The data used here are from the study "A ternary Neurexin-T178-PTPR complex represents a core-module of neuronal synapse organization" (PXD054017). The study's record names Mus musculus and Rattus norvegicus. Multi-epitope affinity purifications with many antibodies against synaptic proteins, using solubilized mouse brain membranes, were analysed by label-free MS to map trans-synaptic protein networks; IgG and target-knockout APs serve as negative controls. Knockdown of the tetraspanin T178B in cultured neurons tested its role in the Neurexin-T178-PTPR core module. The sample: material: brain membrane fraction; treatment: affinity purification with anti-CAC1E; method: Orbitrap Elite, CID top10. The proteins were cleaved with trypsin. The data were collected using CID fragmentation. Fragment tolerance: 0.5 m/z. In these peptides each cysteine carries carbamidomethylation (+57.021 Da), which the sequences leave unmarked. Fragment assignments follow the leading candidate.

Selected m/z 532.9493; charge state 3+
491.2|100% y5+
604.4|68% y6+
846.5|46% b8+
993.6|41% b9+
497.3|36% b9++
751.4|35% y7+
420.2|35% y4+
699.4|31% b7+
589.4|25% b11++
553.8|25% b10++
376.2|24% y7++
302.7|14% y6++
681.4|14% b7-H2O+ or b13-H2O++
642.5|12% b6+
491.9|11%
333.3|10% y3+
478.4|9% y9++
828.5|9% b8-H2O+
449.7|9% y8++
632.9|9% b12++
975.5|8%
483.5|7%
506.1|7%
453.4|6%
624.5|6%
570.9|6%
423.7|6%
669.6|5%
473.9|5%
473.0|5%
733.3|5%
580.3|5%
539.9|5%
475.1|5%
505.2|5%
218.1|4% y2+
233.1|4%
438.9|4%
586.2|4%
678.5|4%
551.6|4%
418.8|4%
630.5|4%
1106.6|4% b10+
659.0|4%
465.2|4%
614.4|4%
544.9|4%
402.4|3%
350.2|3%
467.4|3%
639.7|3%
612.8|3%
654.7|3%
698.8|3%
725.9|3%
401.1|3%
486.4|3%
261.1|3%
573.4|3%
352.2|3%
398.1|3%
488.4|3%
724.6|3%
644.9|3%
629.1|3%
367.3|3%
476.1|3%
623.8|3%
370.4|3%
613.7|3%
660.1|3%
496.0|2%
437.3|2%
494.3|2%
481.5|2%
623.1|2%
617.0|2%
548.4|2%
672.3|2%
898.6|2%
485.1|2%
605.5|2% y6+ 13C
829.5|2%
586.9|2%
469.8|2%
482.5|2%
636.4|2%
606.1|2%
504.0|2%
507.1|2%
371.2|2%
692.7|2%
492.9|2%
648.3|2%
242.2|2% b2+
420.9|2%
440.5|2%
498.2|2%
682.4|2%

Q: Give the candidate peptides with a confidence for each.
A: IQEGTLGFFIASDAK [secure]

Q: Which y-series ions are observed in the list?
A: y2, y3, y4, y5, y6, y7, y8 and y9.